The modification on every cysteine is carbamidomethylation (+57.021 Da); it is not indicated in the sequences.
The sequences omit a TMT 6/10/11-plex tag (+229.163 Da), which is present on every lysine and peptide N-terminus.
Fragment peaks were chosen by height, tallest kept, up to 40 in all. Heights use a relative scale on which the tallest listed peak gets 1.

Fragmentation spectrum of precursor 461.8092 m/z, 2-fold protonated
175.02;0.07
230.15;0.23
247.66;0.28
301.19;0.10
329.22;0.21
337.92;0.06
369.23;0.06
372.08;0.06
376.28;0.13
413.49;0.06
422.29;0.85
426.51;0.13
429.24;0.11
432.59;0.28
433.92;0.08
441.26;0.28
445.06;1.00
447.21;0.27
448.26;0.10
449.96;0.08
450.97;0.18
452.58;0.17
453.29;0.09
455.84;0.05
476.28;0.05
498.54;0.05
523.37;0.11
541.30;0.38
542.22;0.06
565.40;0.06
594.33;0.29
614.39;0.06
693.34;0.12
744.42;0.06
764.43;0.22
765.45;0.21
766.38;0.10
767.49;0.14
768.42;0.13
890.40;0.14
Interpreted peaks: none
Proposed peptide: unidentified
Precursor neutral mass: 921.604 Da

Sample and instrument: Species of origin: Mus musculus. The digestion used trypsin. Fragmentation by CID; spectra measured on Orbitrap Fusion Lumos. Fragment m/z values are accurate only to about 0.5.